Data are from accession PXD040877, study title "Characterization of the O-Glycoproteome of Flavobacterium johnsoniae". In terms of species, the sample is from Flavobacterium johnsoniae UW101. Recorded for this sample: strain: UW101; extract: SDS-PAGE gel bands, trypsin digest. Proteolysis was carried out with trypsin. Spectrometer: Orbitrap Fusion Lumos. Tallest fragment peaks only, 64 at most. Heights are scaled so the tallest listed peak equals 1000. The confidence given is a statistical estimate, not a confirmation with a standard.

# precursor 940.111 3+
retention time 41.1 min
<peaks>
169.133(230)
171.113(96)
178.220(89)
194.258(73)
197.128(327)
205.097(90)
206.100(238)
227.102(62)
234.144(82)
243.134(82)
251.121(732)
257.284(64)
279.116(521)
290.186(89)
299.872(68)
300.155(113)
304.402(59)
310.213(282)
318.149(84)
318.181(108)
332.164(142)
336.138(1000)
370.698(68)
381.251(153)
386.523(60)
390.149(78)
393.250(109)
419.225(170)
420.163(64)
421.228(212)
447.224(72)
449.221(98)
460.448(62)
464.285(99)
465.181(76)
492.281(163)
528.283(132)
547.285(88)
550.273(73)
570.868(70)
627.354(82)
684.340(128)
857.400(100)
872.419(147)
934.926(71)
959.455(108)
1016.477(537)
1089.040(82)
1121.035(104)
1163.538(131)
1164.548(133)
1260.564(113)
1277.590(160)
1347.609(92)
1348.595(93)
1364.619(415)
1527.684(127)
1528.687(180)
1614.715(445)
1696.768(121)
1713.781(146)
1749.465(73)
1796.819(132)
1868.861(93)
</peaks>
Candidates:
  MFGIEPVIAM[Oxidation]VSYSNFGSSTHQNASK (0.99)
Calculated monoisotopic mass: 2817.3102 Da
Backbone bonds with an ion: 17 of 25
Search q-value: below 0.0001
Measured neutral mass: 2817.311 Da
Residues whose order the peaks leave open: M1-F2, P6-M10, S19-T20, N23-A24, S25-K26
Peak labels:
y2 +SK 234.14
y4 +NA 419.23
y5 +Q 547.29
y6 +H 684.34
y8 +ST 872.42
y9 +S 959.46
y10 +G 1016.48
y11 +F 1163.54
y12 +N 1277.59
y13 +S 1364.62
y14 +Y 1527.68
y15 +S 1614.72
y16 +V 1713.78
y16(2+) 857.40
y21(2+) 1121.04
b2 +MF 279.12
b3 +G 336.14
b4 +I 449.22
y12-NH3 1260.56
y16-NH3 1696.77
y17-CH4SO 1796.82
y21-CH4SO(2+) 1089.04
a2 251.12
a4 421.23
PV-CO internal 169.13
GI internal 171.11
PV internal 197.13
FG internal 205.10
EP internal 227.10
IE internal 243.13
GIE internal 300.16
PVI internal 310.21
AM[Oxidation]V internal 318.15
FGI internal 318.18
IAM[Oxidation] internal 332.16
PVIA internal 381.25
FGIE internal 447.22
PVIAM[Oxidation] internal 528.28
PVIAM[Oxidation]V internal 627.35
y11 iso1 1164.55
y14 iso1 1528.69